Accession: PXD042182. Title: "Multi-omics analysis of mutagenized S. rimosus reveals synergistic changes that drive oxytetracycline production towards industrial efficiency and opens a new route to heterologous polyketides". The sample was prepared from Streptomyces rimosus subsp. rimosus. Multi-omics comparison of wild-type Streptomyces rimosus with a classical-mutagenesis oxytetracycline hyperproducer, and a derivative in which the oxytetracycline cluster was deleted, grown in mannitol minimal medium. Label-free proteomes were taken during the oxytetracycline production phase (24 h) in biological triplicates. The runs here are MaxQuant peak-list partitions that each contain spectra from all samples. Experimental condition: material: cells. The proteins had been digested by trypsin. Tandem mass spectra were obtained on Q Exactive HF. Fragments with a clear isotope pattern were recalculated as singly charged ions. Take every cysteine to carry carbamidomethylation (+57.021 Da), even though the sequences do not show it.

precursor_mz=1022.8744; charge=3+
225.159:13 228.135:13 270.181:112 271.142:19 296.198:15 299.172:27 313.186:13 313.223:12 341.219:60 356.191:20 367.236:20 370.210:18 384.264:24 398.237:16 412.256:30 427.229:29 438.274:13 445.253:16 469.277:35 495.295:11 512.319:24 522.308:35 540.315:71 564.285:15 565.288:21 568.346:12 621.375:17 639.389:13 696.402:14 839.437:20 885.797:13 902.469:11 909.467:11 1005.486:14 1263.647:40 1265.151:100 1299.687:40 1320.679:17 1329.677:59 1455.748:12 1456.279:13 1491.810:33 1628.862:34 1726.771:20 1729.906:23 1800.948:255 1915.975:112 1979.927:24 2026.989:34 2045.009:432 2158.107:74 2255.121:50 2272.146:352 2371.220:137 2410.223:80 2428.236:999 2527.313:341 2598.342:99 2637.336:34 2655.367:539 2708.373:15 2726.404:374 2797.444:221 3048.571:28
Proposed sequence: GVLAAGAVGVNIEDATHGGTAPLRPAPEQAAR
Match probability: 99%
Could also be: nothing close
Calculated monoisotopic mass: 3065.6006 Da
Explained intensity: 90%
From protein: Carboxyvinyl-carboxyphosphonate phosphorylmutase (bcpA1, A0ABY3YUX1)
Protein's organism: Streptomyces rimosus
Residues whose order the peaks leave open: G1-L3, G18-R24, P25-E28, Q29-R32
What each peak is: 228.135 internal NI | 270.181 b3 | 271.142 internal GVN | 299.172 internal AGAV | 313.186 internal LAAG | 313.223 a4 | 341.219 b4 | 370.210 internal VGVN | 384.264 a5 | 412.256 b5 | 445.253 y4 | 469.277 b6 | 512.319 a7 | 522.308 b7-H2O | 540.315 b7 | 621.375 b8-H2O | 639.389 b8 | 696.402 b9 | 839.437 y8 | 1299.687 y26++ | 1320.679 b15-NH3 | 1491.810 y15 | 1628.862 y16 | 1729.906 y17 | 1800.948 y18 | 1915.975 y19 | 2045.009 y20 | 2158.107 y21 | 2255.121 y22-NH3 | 2272.146 y22 | 2371.220 y23 | 2410.223 y24-H2O | 2428.236 y24 | 2527.313 y25 | 2598.342 y26 | 2637.336 y27-H2O | 2655.367 y27 | 2708.373 y28-H2O | 2726.404 y28 | 2797.444 y29